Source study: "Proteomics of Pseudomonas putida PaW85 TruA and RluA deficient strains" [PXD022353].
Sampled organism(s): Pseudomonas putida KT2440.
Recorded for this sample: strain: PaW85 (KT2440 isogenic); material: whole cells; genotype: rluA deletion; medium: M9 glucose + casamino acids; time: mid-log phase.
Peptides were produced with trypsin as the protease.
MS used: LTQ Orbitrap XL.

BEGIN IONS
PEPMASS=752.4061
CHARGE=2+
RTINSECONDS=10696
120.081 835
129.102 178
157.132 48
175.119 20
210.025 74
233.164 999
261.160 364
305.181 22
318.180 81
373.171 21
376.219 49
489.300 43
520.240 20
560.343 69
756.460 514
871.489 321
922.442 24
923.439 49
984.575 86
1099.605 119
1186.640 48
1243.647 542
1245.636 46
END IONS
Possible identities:
1. FLGSDIDPVALASAK (prob. 99%)
Modifications: none; Calculated mass: 1502.7981 Da; Bond coverage: 10 of 14; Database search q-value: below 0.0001; Protein: Ribosomal RNA large subunit methyltransferase F (rlmF, Q88P77); Protein positions: 133-147; Precursor neutral mass: 1502.798 Da; Order not fixed by the main ion series: F1-L2, P8-V9, S13-K15
Annotation: {"120.081": "Imm-F", "129.102": "y1-H2O", "233.164": "a2", "261.160": "b2", "305.181": "y3", "318.180": "b3", "373.171": "internal LGSD", "376.219": "y4", "489.300": "y5", "520.240": "b5", "560.343": "y6", "756.460": "y8", "871.489": "y9", "984.575": "y10", "1099.605": "y11", "1186.640": "y12", "1243.647": "y13"}